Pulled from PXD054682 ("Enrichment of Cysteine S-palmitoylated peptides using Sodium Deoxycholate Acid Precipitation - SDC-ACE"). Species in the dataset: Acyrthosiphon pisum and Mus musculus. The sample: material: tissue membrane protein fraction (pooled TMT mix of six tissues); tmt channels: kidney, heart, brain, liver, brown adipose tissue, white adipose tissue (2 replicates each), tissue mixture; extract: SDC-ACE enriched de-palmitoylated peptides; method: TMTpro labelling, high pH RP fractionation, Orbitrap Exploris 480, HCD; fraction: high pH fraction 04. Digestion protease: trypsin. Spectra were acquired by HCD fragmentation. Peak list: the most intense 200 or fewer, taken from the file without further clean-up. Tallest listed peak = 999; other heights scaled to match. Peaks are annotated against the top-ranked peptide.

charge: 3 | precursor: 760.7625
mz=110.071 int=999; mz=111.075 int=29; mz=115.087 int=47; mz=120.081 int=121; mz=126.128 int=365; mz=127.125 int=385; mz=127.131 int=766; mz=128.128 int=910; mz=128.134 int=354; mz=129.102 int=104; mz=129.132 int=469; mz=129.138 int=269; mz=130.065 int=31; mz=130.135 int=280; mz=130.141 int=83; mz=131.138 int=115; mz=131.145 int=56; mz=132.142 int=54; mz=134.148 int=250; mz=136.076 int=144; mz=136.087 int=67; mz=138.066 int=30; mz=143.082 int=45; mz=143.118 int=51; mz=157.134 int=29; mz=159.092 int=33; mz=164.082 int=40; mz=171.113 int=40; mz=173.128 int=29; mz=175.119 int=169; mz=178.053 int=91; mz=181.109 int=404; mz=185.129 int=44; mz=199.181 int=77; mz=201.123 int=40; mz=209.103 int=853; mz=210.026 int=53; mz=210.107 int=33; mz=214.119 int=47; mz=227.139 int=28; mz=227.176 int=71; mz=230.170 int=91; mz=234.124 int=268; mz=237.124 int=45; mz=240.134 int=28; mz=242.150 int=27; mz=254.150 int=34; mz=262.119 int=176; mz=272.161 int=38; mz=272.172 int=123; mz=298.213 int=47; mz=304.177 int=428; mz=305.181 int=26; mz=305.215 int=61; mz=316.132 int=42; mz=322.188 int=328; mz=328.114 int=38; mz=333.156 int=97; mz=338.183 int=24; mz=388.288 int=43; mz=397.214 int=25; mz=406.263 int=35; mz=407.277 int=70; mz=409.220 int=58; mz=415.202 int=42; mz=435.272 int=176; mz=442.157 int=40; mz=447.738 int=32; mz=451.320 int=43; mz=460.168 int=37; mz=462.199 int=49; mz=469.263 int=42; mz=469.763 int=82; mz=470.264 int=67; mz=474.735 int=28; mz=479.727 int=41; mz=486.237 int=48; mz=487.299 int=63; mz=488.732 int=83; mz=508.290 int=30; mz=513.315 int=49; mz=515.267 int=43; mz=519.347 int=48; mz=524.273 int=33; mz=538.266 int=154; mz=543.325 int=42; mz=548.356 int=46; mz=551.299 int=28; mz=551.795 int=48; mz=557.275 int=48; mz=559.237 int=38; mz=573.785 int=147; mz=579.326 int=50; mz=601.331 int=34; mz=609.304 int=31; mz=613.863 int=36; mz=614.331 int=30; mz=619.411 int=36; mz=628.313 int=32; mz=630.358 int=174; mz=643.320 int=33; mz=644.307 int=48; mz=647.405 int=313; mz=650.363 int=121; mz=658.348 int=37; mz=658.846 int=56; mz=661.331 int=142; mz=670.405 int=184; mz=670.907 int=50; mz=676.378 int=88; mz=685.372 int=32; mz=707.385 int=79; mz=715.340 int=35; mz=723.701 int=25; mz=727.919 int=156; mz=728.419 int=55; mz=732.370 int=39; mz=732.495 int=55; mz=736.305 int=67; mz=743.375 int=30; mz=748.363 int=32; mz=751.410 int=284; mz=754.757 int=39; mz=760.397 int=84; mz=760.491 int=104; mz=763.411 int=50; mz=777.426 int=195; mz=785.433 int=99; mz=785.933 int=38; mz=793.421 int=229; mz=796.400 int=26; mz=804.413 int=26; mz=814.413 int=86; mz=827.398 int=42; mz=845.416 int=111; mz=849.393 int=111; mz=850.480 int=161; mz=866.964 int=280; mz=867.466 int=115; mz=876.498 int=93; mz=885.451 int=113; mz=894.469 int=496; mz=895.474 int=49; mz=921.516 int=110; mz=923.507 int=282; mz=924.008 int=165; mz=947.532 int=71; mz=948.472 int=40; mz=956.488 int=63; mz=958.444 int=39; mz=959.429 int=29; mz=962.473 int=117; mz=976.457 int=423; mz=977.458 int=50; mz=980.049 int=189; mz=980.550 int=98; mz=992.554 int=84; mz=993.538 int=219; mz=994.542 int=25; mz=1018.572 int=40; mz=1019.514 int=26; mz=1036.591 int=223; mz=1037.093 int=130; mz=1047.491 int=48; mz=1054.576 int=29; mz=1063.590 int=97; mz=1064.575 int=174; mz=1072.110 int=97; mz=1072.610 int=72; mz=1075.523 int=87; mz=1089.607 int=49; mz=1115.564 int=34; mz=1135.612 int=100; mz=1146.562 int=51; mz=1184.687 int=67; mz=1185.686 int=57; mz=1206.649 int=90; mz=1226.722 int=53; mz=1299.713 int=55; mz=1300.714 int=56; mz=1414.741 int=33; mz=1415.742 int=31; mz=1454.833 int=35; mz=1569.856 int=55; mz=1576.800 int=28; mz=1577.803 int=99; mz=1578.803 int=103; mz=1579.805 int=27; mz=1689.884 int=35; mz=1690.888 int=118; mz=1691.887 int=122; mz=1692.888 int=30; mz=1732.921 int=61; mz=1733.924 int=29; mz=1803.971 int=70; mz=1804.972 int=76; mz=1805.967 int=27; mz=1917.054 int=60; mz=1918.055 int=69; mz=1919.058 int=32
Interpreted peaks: 175.119 y1, 338.183 y2, 409.220 y3, 508.290 y4, 579.326 y5, 707.385 y6, 1226.722 y8, 613.863 y8^2+, 670.405 y9^2+, 1454.833 y10, 727.919 y10^2+, 1569.856 y11, 785.433 y11^2+, 1732.921 y12, 866.964 y12^2+, 923.507 y13^2+, 980.049 y14^2+, 1036.591 y15^2+, 1072.110 y16^2+, 209.103 b2, 322.188 b3, 435.272 b4, 548.356 b5, 1063.590 y16-17^2+, 304.177 b3-18, 181.109 a2, 407.277 a4, 754.757 precursor-18^3+, 143.118 AV-28 internal, 157.134 AL-28 internal, 171.113 AV internal, 173.128 LS-28 internal, 185.129 AL internal, 199.181 LI-28 internal, 201.123 LS internal, 227.176 LI internal, 242.150 AVA internal, 298.213 ALI internal, 110.071 imm(H), 136.076 imm(Y), 305.215 whole tag, 126.128 reporter ion, 127.125 reporter ion, 127.131 reporter ion, 128.128 reporter ion, 128.134 reporter ion, 129.132 reporter ion, 129.138 reporter ion, 130.135 reporter ion, 130.141 reporter ion, 131.138 reporter ion, 131.145 reporter ion, 132.142 reporter ion, 134.148 reporter ion, 111.075 imm(H) iso1, 210.107 b2 iso1, 305.181 b3-18 iso1, 670.907 y9^2+ iso1, 728.419 y10^2+ iso1, 785.933 y11^2+ iso1, 867.466 y12^2+ iso1, 924.008 y13^2+ iso1, 980.550 y14^2+ iso1, 1037.093 y15^2+ iso1, 1072.610 y16^2+ iso1, 1733.924 y12 iso1
Call: HALIIYDDLSK[TMTpro]QAVAYR (very high, 99%)
PTMs: a TMTpro tag on K11
Calculated mass: 2279.2599 Da
Error: +2.5 ppm
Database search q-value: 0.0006
Precursor neutral mass: 2279.266 Da
Stretches of unproven order: S10-K11